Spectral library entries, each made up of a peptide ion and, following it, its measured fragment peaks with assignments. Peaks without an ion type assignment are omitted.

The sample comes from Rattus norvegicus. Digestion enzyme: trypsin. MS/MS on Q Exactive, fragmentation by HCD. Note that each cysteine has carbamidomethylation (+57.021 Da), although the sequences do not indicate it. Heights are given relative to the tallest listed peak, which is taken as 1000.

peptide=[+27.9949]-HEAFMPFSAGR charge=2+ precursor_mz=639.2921
peak 166.0613 / 589 [b1], peak 175.1188 / 228 [y1], peak 267.1076 / 242 [a2], peak 277.0920 / 121 [b2-18], peak 295.1036 / 750 [b2],
peak 366.1409 / 740 [b3], peak 485.2141 / 142 [a4], peak 513.2087 / 404 [b4], peak 630.2816 / 236 [parent-18^2], peak 634.3300 / 1000 [y6],
peak 765.3720 / 516 [y7], peak 912.4403 / 587 [y8], peak 983.4780 / 448 [y9], peak 1112.5240 / 213 [y10]
Confidence in the match: 90%

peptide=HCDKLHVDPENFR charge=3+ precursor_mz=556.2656
peak 158.0926 / 72 [y1-17], peak 175.1190 / 294 [y1], peak 298.0969 / 88 [b2], peak 322.1867 / 108 [y2], peak 396.1872 / 66 [b6^2],
peak 413.1234 / 75 [b3], peak 436.2285 / 73 [y3], peak 445.7206 / 63 [b7^2], peak 503.2296 / 112 [b8^2], peak 626.3121 / 75 [a5],
peak 636.2944 / 60 [b5-18], peak 654.3055 / 122 [b5], peak 662.3252 / 1000 [y5], peak 777.3585 / 273 [y6], peak 876.4179 / 129 [y7],
peak 1013.4722 / 80 [y8]
Confidence in the match: 99%

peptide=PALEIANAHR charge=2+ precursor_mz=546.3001
peak 141.1020 / 756 [a2], peak 158.0919 / 119 [y1-17], peak 169.0972 / 1000 [b2], peak 175.1190 / 502 [y1], peak 282.1806 / 245 [b3],
peak 383.2190 / 94 [y3], peak 411.2229 / 257 [b4], peak 568.2939 / 492 [y5], peak 681.3809 / 406 [y6], peak 810.4212 / 460 [y7],
peak 923.5114 / 539 [y8], peak 994.5389 / 343 [y9]
Confidence in the match: 99%

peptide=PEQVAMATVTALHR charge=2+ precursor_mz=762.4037
peak 175.1190 / 173 [y1], peak 183.1132 / 51 [int. TV-18], peak 199.1080 / 197 [a2], peak 200.1393 / 98 [int. QV-28], peak 201.1240 / 37 [int. TV],
peak 227.1027 / 416 [b2], peak 228.1351 / 80 [int. QV], peak 240.0976 / 50 [int. EQ-18], peak 258.1095 / 70 [int. EQ], peak 299.1712 / 78 [int. QVA],
peak 312.1800 / 87 [y2], peak 327.1654 / 76 [a3], peak 355.1609 / 976 [b3], peak 425.2656 / 56 [y3], peak 426.2411 / 116 [y8-17^2],
peak 454.2296 / 242 [b4], peak 496.2968 / 72 [y4], peak 497.2706 / 113 [a5], peak 508.2421 / 40 [b5-17], peak 525.2650 / 207 [b5],
peak 597.3455 / 202 [y5], peak 640.3507 / 49 [y12-18^2], peak 656.3015 / 57 [b6], peak 696.4159 / 155 [y6], peak 727.3468 / 47 [b7],
peak 797.4620 / 435 [y7], peak 810.3868 / 33 [b8-18], peak 868.4995 / 574 [y8], peak 982.5090 / 35 [y9-17], peak 999.5397 / 676 [y9],
peak 1052.5657 / 44 [y10-18], peak 1053.5504 / 44 [y10-17], peak 1070.5753 / 1000 [y10], peak 1169.6455 / 394 [y11], peak 1297.7046 / 180 [y12]
Confidence in the match: 99%

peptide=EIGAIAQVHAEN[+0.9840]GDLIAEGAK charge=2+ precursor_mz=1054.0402
peak 147.1129 / 217 [y1], peak 215.1404 / 99 [a2], peak 218.1505 / 95 [y2], peak 258.1095 / 140 [int. AEG], peak 275.1715 / 529 [y3],
peak 282.1439 / 97 [b3-18], peak 300.1544 / 91 [b3], peak 343.1968 / 102 [a4], peak 353.1822 / 255 [b4-18], peak 371.1924 / 423 [b4],
peak 404.2161 / 279 [y4], peak 466.2670 / 186 [b5-18], peak 475.2486 / 583 [y5], peak 484.2755 / 236 [b5], peak 537.3009 / 159 [b6-18],
peak 555.3123 / 89 [b6], peak 701.4185 / 201 [y7], peak 782.4355 / 193 [b8], peak 873.4728 / 496 [y9], peak 919.4916 / 225 [b9],
peak 988.4948 / 511 [y10], peak 990.5262 / 212 [b10], peak 1045.5190 / 217 [parent-17^2], peak 1101.5536 / 105 [b11-18], peak 1117.5314 / 316 [y11],
peak 1119.5754 / 188 [b11], peak 1188.5732 / 519 [y12], peak 1217.5966 / 176 [b12-17], peak 1234.6041 / 210 [b12], peak 1273.6324 / 300 [b13-18],
peak 1307.6053 / 134 [y13-18], peak 1325.6317 / 1000 [y13], peak 1424.7043 / 365 [y14], peak 1519.7574 / 106 [b15], peak 1535.7057 / 161 [y15-17],
peak 1552.7448 / 131 [y15], peak 1623.7728 / 222 [y16], peak 1632.8105 / 145 [b16], peak 1832.9038 / 133 [b18]
Confidence in the match: 99%